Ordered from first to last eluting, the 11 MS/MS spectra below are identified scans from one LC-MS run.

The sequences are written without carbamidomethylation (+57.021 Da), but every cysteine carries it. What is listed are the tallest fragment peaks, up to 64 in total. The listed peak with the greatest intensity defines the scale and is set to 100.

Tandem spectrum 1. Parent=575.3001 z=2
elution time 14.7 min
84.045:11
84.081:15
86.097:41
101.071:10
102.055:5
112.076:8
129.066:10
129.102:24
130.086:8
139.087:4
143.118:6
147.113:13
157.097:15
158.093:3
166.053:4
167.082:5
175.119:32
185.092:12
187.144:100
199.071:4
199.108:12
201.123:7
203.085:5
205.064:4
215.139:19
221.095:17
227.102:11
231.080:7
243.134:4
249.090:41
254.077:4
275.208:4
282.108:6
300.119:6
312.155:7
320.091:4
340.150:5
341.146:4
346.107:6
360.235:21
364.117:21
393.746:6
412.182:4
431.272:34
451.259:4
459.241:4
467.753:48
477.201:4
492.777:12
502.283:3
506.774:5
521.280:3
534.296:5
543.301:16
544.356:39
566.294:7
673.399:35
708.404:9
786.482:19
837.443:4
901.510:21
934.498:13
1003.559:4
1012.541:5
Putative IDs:
* M[Oxidation]TDLELAGKR [0.99]
Formula: C47H84N14O17S; Precursor error: -0.3 ppm; From protein: Phosphoglycerate kinase (pgk, B6EMW2); Observed mass: 1148.586 Da
Peak labels: y1+ = 175.119 | y3+ = 360.235 | y4+ = 431.272 | y5+ = 544.356 | y6+ = 673.399 | y7+ = 786.482 | y7++ = 393.746 | y8+ = 901.510 | y8++ = 451.259 | b2+ = 249.090 | b3+ = 364.117 | b4+ = 477.201 | y1-NH3+ = 158.093 | y9-H2O++ = 492.777 | b2-CH4SO+ = 185.092 | b2-H2O+ = 231.080 | b3-CH4SO+ = 300.119 | b3-H2O+ = 346.107 | a2+ = 221.095 | precursor-CH4SO++ = 543.301 | precursor-H2O++ = 566.294 | internal-AG-CO = 101.071 | internal-AG = 129.066 | internal-LE-CO = 215.139 | internal-LE = 243.134 | E-H2O immonium = 84.045 | K-NH3 immonium = 84.081 | L/I immonium = 86.097 | E immonium = 102.055

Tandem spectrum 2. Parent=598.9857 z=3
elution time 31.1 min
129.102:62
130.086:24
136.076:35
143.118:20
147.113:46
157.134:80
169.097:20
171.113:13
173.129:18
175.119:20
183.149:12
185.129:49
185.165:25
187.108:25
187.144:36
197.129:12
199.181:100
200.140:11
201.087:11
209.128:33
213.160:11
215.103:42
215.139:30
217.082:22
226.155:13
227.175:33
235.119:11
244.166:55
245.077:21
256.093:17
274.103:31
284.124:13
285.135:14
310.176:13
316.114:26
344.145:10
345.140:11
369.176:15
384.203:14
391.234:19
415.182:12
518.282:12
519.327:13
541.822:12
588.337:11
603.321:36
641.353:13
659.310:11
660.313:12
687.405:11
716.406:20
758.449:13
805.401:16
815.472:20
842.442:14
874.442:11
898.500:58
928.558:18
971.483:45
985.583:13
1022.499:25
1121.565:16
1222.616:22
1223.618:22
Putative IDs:
* VDEAVVFHPLGQENIK [0.90]
Formula: C81H127N21O25; Precursor error: +2.3 ppm; From protein: Chaperone protein ClpB (clpB, B6EGD6); Observed mass: 1793.935 Da
Peak labels: y1+ = 147.113 | y8+ = 898.500 | y9++ = 518.282 | y11++ = 641.353 | b2+ = 215.103 | b3+ = 344.145 | b4+ = 415.182 | y1-H2O+ = 129.102 | y1-NH3+ = 130.086 | a2+ = 187.108

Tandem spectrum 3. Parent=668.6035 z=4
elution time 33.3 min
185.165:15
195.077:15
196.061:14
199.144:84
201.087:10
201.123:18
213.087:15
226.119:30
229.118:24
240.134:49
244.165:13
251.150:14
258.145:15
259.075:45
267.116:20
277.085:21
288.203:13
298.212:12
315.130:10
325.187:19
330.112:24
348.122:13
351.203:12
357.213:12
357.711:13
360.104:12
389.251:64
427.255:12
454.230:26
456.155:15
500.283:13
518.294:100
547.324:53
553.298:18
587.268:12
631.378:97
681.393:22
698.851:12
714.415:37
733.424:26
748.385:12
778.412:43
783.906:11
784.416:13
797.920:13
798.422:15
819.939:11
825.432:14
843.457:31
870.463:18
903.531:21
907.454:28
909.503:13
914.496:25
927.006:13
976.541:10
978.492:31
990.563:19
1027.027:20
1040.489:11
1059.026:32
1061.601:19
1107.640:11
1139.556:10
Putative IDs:
* VVVEKPQVEVKDEDVAEM[Oxidation]LETLR [0.98]
Formula: C115H195N29O41S; Precursor error: +2.4 ppm; From protein: Trigger factor (tig, B6EHK2); Observed mass: 2670.385 Da
Peak labels: y2+ = 288.203 | y3+ = 389.251 | y4+ = 518.294 | y5+ = 631.378 | y6+ = 778.412 | y7+ = 907.454 | y7++ = 454.230 | y8+ = 978.492 | y18++ = 1059.026 | b2+ = 199.144 | b3+ = 298.212 | b4+ = 427.255 | b10+ = 1107.640 | b14++ = 797.920 | y4-H2O+ = 500.283 | y6-CH4SO+ = 714.415 | y7-CH4SO+ = 843.457 | y8-CH4SO+ = 914.496 | y18-CH4SO++ = 1027.027 | b9-H2O+ = 990.563 | internal-AE = 201.087 | internal-VE-CO = 201.123 | internal-PQ = 226.119 | internal-VE = 229.118 | internal-EK-H2O = 240.134 | internal-EK = 258.145 | internal-EM[Oxidation]-H2O = 259.075 | internal-EM[Oxidation] = 277.085 | internal-PQV = 325.187 | internal-AEM[Oxidation]-H2O = 330.112 | internal-AEM[Oxidation] = 348.122 | internal-VEK = 357.213 | internal-DED = 360.104 | internal-PQVEV = 553.298 | internal-PQVEVK = 681.393 | b14++ 13C = 798.422

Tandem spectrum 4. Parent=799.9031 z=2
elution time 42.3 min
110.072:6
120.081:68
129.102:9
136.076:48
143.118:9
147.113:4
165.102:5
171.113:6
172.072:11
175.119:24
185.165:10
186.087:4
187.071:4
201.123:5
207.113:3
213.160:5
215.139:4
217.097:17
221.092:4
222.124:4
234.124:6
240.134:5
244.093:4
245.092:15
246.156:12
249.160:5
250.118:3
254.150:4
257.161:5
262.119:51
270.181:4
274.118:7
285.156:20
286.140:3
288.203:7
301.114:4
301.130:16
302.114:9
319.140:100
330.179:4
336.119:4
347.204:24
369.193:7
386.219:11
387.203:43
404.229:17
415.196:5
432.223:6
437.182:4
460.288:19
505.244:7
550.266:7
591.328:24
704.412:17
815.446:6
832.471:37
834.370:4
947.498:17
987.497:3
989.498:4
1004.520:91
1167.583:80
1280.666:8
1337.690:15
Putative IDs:
* FNGLYGDQLMLTAR [0.99]
Formula: C71H111N19O21S; Precursor error: -0.4 ppm; From protein: Exported protein (VSAL_I2039, B6EHR2); Observed mass: 1597.792 Da
Peak labels: y1+ = 175.119 | y2+ = 246.156 | y3+ = 347.204 | y4+ = 460.288 | y5+ = 591.328 | y6+ = 704.412 | y7+ = 832.471 | y8+ = 947.498 | y9+ = 1004.520 | y10+ = 1167.583 | y11+ = 1280.666 | y12+ = 1337.690 | b2+ = 262.119 | b3+ = 319.140 | b4+ = 432.223 | y3-NH3+ = 330.179 | y7-NH3+ = 815.446 | y9-NH3+ = 987.497 | b2-NH3+ = 245.092 | b3-H2O+ = 301.130 | b3-NH3+ = 302.114 | b4-NH3+ = 415.196 | a2+ = 234.124 | a4+ = 404.229 | internal-GL-CO = 143.118 | internal-GL = 171.113 | internal-NG = 172.072 | internal-LT = 215.139 | internal-YG = 221.092 | internal-DQ = 244.093 | internal-NGL = 285.156 | internal-GDQ = 301.114 | internal-YGD = 336.119 | F immonium = 120.081 | Y immonium = 136.076

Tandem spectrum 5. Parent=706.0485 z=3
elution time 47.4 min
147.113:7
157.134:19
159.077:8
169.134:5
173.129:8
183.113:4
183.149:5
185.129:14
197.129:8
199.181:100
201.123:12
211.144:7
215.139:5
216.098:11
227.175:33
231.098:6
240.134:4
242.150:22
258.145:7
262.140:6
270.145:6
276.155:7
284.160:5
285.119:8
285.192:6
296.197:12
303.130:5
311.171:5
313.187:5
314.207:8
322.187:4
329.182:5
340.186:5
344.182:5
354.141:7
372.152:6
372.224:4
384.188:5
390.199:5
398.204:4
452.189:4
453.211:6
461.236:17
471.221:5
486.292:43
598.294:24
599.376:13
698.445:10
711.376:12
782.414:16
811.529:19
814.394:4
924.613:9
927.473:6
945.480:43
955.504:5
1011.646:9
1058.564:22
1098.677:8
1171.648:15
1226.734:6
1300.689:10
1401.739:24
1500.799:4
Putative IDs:
* IISAGSSVTELIYALHAQDK [0.99]
Formula: C94H154N24O31; Precursor error: +1.2 ppm; From protein: Heme transporter protein HuvB, putative periplasmic binding protein (huvB, B6EN28); Observed mass: 2115.124 Da
Peak labels: y1+ = 147.113 | y2+ = 262.140 | y3+ = 390.199 | y4+ = 461.236 | y5+ = 598.294 | y6+ = 711.376 | y7+ = 782.414 | y11+ = 1300.689 | y12+ = 1401.739 | y13+ = 1500.799 | b2+ = 227.175 | b3+ = 314.207 | b10+ = 945.480 | b11+ = 1058.564 | b12+ = 1171.648 | b3-H2O+ = 296.197 | b10-H2O+ = 927.473 | a2+ = 199.181 | internal-SA = 159.077 | internal-IS-CO = 173.129 | internal-IS-H2O = 183.113 | internal-IS = 201.123 | internal-SAG = 216.098 | internal-TE = 231.098 | internal-SAGS = 303.130 | internal-ALH = 322.187 | internal-ISAG = 329.182 | internal-TEL = 344.182 | internal-HAQD = 452.189
Likely co-fragmented peptide: ALGASSILVLPIEK, 2+, precursor 705.93. Ions: b2+ = 185.129 | b3+ = 242.150 | y2+ = 276.155 | b4+ = 313.187 | y4+ = 486.292 | y5+ = 599.376 | y6+ = 698.445 | y7+ = 811.529 | y8+ = 924.613 | y9+ = 1011.646 | y10+ = 1098.677 | y12+ = 1226.734

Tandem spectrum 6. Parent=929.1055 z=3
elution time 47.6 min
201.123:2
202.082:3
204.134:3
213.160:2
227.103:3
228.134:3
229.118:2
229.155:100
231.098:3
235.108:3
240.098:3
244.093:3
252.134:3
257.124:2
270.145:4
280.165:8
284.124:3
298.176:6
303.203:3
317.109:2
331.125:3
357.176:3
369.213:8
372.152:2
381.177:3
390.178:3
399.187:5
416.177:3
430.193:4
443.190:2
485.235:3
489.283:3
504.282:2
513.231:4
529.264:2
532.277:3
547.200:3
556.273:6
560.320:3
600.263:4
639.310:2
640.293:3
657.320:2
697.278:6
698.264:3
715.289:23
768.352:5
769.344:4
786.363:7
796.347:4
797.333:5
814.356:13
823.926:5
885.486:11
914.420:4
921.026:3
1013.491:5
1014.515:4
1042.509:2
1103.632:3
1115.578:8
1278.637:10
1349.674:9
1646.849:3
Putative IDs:
* LDQQATEQVTDNVSDVPATENSDVPL [0.90]
Formula: C115H185N31O49; Precursor error: +0.3 ppm; From protein: Protein-export membrane protein SecG (secG, B6END9); Observed mass: 2784.295 Da
Peak labels: y2+ = 229.155 | y10+ = 1042.509 | b2+ = 229.118 | b3+ = 357.176 | b4+ = 485.235 | b5+ = 556.273 | b6+ = 657.320 | b7+ = 786.363 | b8+ = 914.420 | b9+ = 1013.491 | b6-H2O+ = 639.310 | b6-NH3+ = 640.293 | b7-H2O+ = 768.352 | b7-NH3+ = 769.344 | a2+ = 201.123 | internal-NS = 202.082 | internal-QV = 228.134 | internal-TE = 231.098 | internal-DQ = 244.093 | internal-PAT-H2O = 252.134 | internal-QQ = 257.124 | internal-PAT = 270.145 | internal-NSD = 317.109 | internal-TDN = 331.125 | internal-VPAT = 369.213 | internal-DQQ = 372.152 | internal-SDVP = 399.187 | internal-DNVS = 416.177 | internal-QATE = 430.193 | internal-DQQA = 443.190 | internal-PATEN = 513.231 | internal-PATENS = 600.263
Likely co-fragmented peptide: VIPSIAYTEPEVAWVGK, 2+, precursor 930.00. Ions: y2+ = 204.134 | b2+ = 213.160 | y3+ = 303.203 | y4+ = 489.283 | y5+ = 560.320 | y8+ = 885.486 | y10+ = 1115.578 | y11+ = 1278.637 | y12+ = 1349.674 | y15+ = 1646.849

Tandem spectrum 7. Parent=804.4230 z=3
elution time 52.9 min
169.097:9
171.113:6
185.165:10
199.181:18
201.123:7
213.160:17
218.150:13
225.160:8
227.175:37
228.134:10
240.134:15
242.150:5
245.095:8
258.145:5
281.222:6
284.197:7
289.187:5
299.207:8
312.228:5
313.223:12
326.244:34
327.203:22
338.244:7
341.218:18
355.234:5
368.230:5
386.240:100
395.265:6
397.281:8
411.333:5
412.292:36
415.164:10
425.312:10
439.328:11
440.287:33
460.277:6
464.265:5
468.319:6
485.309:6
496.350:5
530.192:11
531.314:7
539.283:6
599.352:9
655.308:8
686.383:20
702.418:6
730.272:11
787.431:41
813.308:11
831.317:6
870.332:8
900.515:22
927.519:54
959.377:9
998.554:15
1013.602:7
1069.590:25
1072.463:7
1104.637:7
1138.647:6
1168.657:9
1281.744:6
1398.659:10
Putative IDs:
* VGLGIPGMEDAETGALLTSNVPAAK [0.90]
Formula: C104H175N27O36S; Precursor error: +2.4 ppm; From protein: N-acetyl-D-glucosamine kinase (nagK, B6EKQ4); Observed mass: 2410.247 Da
Peak labels: y2+ = 218.150 | y3+ = 289.187 | y4+ = 386.240 | y5+ = 485.309 | y6+ = 599.352 | y7+ = 686.383 | y8+ = 787.431 | y9+ = 900.515 | y10+ = 1013.602 | b4+ = 327.203 | b5+ = 440.287 | b15+ = 1398.659 | y2-NH3+ = 201.123 | y4-H2O+ = 368.230 | a4+ = 299.207 | a5+ = 412.292 | internal-GLG = 228.134 | internal-PAA = 240.134 | internal-GAL = 242.150 | internal-LGI = 284.197 | internal-GLGI = 341.218 | internal-GALL = 355.234 | internal-PGME = 415.164 | internal-PGMED = 530.192
Likely co-fragmented peptide: ILVLVAAPEGIAALEK, 2+, precursor 803.99. Ions: b2+ = 227.175 | b3+ = 326.244 | b4+ = 439.328 | y4+ = 460.277 | y5+ = 531.314 | y9+ = 927.519 | y10+ = 998.554 | y11+ = 1069.590 | y12+ = 1168.657 | y13+ = 1281.744

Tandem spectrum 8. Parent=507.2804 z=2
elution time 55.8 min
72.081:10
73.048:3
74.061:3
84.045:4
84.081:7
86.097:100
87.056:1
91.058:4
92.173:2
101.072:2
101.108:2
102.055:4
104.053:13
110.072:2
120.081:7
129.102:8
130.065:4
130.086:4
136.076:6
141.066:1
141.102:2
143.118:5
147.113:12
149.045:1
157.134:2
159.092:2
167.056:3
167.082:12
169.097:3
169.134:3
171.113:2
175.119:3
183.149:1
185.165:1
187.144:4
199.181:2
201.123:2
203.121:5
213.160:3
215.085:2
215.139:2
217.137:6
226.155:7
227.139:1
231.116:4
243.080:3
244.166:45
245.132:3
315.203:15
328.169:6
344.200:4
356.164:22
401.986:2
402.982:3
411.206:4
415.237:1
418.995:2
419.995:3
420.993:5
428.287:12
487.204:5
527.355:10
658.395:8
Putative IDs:
* [Gln->pyro-Glu]-QMIMVLAPK [0.99]
Formula: C46H80N10O11S2; Precursor error: +1.3 ppm; From protein: Translation initiation factor IF-3 (infC, B6EN33); Observed mass: 1012.546 Da
Peak labels: y1+ = 147.113 | y2+ = 244.166 | y3+ = 315.203 | y4+ = 428.287 | y5+ = 527.355 | y6+ = 658.395 | b2+ = 243.080 | b3+ = 356.164 | b4+ = 487.204 | y1-H2O+ = 129.102 | y1-NH3+ = 130.086 | y2-H2O+ = 226.155 | y2-NH3+ = 227.139 | a1+ = 84.045 | a2+ = 215.085 | a3+ = 328.169 | internal-AP-CO = 141.102 | internal-AP = 169.097 | internal-VL-CO = 185.165 | internal-MV-CO = 203.121 | internal-VL = 213.160 | internal-MI-CO = 217.137 | internal-MV = 231.116 | internal-MI = 245.132 | internal-IMV = 344.200 | internal-MVLA = 415.237 | V immonium = 72.081 | K-NH3 immonium = 84.081 | L/I immonium = 86.097 | Q immonium = 101.072 | K immonium = 101.108 | M immonium = 104.053

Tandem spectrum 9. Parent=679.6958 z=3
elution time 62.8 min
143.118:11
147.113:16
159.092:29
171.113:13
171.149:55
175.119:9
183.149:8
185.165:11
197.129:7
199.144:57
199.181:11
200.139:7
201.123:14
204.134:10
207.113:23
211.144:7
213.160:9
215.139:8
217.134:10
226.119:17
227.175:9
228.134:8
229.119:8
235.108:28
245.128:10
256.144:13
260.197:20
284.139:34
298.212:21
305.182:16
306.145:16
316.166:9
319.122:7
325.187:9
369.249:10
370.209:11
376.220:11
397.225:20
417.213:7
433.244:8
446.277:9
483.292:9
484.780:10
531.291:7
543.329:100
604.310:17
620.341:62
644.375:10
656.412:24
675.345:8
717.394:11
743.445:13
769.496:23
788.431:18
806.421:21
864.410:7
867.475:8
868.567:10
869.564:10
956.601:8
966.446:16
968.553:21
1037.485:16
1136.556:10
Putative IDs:
* YAAIGGAIAIVACWPFATGK [0.99]
Formula: C96H145N23O24S; Precursor error: +5.0 ppm; From protein: Lipoprotein (VSAL_I2040, B6EHR3); Observed mass: 2036.066 Da
Peak labels: y1+ = 147.113 | y2+ = 204.134 | y3+ = 305.182 | y4+ = 376.220 | y6+ = 620.341 | y7+ = 806.421 | y8+ = 966.446 | y9+ = 1037.485 | y10+ = 1136.556 | b2+ = 235.108 | b3+ = 306.145 | b7+ = 604.310 | b8+ = 717.394 | b9+ = 788.431 | a2+ = 207.113 | internal-IGG = 228.134 | internal-IAI = 298.212 | internal-PFA = 316.166 | internal-AIAI = 369.249 | internal-PFAT = 417.213 | W immonium = 159.092

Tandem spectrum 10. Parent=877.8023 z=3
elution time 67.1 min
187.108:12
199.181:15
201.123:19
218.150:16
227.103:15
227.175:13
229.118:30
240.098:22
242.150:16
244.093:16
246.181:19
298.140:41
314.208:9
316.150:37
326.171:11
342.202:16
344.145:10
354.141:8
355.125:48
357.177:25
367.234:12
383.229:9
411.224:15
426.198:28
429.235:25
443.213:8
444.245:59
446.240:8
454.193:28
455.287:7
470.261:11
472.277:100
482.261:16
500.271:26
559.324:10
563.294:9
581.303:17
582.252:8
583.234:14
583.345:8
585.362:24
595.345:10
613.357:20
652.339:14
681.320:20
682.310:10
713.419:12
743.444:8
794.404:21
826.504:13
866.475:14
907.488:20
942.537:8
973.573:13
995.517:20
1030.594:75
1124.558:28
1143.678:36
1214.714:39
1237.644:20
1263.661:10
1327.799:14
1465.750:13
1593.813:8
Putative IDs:
* QQDVEVLLLQDLLEETLAHPEAK [0.90]
Formula: C116H191N29O40; Precursor error: +1.8 ppm; From protein: Arginine deiminase (arcA, B6EMS7); Observed mass: 2630.385 Da
Peak labels: y2+ = 218.150 | y4+ = 444.245 | y5+ = 581.303 | y6+ = 652.339 | y8+ = 866.475 | y9+ = 995.517 | y10+ = 1124.558 | y11+ = 1237.644 | y13+ = 1465.750 | y14+ = 1593.813 | y2-NH3+ = 201.123 | y5-H2O+ = 563.294 | b2-NH3+ = 240.098 | b3-H2O+ = 354.141 | b3-NH3+ = 355.125 | b4-NH3+ = 454.193 | b5-H2O+ = 582.252 | b5-NH3+ = 583.234 | b6-H2O+ = 681.320 | b6-NH3+ = 682.310 | b7-H2O+ = 794.404 | b8-H2O+ = 907.488 | b11-H2O+ = 1263.661 | internal-PEA = 298.140 | internal-EVL = 342.202 | internal-DVE = 344.145 | internal-LQD = 357.177 | internal-DVEV = 443.213 | internal-EVLL = 455.287 | internal-LLQD = 470.261
Likely co-fragmented peptide: IDSLLALGFIQLPEVK, 2+, precursor 878.52. Ions: b2+ = 229.118 | y2+ = 246.181 | b3+ = 316.150 | b4+ = 429.235 | y4+ = 472.277 | y5+ = 585.362 | b6+ = 613.357 | y6+ = 713.419 | y7+ = 826.504 | y8+ = 973.573 | y9+ = 1030.594 | y10+ = 1143.678 | y11+ = 1214.714 | y12+ = 1327.799

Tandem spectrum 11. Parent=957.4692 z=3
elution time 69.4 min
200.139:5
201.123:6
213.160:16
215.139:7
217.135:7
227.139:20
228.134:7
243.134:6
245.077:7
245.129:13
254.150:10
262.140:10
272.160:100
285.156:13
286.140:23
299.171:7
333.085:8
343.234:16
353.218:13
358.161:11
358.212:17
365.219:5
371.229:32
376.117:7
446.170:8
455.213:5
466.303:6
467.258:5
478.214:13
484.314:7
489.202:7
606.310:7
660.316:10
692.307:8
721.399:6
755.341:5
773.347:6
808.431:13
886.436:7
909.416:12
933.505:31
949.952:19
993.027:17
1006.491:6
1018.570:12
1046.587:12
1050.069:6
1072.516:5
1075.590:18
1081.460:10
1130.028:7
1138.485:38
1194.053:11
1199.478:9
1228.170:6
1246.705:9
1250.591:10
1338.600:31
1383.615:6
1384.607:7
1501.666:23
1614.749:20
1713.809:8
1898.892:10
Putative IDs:
* SALVLEDMIGQVLYSIGGDSSEKSEDK [0.99]
Formula: C122H200N30O47S; Precursor error: -1.6 ppm; From protein: Toluene tolerance protein Ttg2C (VSAL_I0507, B6EMB1); Observed mass: 2869.386 Da
Peak labels: y2+ = 262.140 | y4+ = 478.214 | y5+ = 606.310 | y8+ = 909.416 | y8++ = 455.213 | y10+ = 1081.460 | y11+ = 1138.485 | y13+ = 1338.600 | y14+ = 1501.666 | y15+ = 1614.749 | y16+ = 1713.809 | y18+ = 1898.892 | y18++ = 949.952 | y19++ = 1006.491 | y22++ = 1194.053 | y23++ = 1250.591 | b3+ = 272.160 | b4+ = 371.229 | b5+ = 484.314 | b3-H2O+ = 254.150 | b4-H2O+ = 353.218 | b5-H2O+ = 466.303 | a4+ = 343.234 | internal-QV-CO = 200.139 | internal-SI = 201.123 | internal-LV = 213.160 | internal-LE-CO = 215.139 | internal-QV = 228.134 | internal-LE = 243.134 | internal-ED = 245.077 | internal-GQV = 285.156 | internal-IGQ = 299.171 | internal-LED = 358.161 | internal-EDM = 376.117 | internal-LEDM = 489.202

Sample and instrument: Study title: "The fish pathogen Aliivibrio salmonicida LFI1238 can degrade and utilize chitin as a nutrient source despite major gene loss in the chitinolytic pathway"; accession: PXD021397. Sampled organism(s): Aliivibrio salmonicida LFI1238. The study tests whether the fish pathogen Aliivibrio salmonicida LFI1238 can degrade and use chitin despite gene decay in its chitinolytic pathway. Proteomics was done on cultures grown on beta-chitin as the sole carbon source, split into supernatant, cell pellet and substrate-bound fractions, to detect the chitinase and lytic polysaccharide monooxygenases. The sample: strain: LFI1238; medium: minimal medium with 1% beta-chitin as sole carbon source; time: mid-exponential phase. Digestion protease: trypsin. Acquisition details: instrument Q Exactive, fragmentation HCD.